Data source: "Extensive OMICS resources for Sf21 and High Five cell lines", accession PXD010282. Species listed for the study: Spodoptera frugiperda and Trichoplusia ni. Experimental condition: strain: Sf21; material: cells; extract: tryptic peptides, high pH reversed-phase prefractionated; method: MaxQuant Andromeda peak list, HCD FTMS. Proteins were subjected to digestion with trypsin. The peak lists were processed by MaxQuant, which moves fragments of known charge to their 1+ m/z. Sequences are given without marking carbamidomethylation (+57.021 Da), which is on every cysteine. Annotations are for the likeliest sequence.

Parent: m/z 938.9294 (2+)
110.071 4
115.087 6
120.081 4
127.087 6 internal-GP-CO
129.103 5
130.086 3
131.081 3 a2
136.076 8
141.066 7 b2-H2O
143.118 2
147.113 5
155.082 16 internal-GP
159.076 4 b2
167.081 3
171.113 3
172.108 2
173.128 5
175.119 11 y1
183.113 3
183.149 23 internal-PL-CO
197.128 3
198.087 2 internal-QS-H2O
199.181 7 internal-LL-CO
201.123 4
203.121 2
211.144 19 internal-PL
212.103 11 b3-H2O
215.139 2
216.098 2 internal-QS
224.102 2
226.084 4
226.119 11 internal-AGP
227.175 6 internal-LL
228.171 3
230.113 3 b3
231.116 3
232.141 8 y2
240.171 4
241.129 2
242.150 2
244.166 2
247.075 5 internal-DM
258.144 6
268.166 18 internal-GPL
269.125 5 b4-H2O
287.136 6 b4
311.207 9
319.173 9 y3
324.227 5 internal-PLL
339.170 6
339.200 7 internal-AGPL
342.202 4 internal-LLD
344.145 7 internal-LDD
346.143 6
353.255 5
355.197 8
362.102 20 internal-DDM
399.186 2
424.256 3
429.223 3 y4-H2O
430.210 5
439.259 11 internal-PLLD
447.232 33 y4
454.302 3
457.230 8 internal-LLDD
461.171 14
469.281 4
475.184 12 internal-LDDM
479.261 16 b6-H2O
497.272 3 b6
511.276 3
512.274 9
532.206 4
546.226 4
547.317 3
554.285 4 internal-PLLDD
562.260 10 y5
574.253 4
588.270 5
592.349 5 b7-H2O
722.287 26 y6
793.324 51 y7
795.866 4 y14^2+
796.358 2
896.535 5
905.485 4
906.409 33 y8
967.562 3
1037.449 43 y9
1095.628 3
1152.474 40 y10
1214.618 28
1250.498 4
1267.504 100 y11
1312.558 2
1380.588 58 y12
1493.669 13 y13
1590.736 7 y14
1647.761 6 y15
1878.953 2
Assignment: GTAGPLLDDMLACDQSGR
Confidence: 0.99
Modifications: only the fixed ones
Formula: C75H125N23O29S2
Share of listed intensity explained: 75%
Bonds covered: 16 of 17
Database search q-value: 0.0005
From protein: 116 kDa U5 small nuclear ribonucleoprotein component (LOC118262309, A0A2H1WWK8)
Position in protein: 463-480
Organism: Spodoptera frugiperda
Measured neutral mass: 1875.844 Da
Residues whose order the peaks leave open: G1-T2